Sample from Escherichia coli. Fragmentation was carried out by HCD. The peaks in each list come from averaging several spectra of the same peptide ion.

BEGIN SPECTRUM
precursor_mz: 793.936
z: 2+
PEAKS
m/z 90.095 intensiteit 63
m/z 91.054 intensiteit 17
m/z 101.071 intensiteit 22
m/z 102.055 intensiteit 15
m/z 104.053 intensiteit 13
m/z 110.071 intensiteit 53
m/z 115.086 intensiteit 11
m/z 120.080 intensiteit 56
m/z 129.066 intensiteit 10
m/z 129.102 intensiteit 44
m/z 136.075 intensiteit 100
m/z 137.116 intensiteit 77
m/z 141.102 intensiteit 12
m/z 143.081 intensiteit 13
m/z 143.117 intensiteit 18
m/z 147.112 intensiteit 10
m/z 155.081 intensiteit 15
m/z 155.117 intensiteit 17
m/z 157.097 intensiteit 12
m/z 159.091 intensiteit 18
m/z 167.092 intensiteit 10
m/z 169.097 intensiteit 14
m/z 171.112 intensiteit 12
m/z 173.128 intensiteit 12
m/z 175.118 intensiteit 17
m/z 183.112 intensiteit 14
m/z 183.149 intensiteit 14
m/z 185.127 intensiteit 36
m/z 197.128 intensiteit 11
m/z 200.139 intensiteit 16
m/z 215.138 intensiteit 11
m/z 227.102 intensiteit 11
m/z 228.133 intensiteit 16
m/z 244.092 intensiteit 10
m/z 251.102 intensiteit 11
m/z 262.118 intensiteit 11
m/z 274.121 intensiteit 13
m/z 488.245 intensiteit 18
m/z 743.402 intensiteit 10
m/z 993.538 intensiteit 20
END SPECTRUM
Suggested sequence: TK(+8.01)ENLGSGFISLFR(+10.01), weak, 60%; alternatively another sequence or form, weak, 40%
Matched peaks: 185.127 -> y1, 993.538 -> y9, 743.402 -> y13++, 102.055 -> E immonium, 120.080 -> F immonium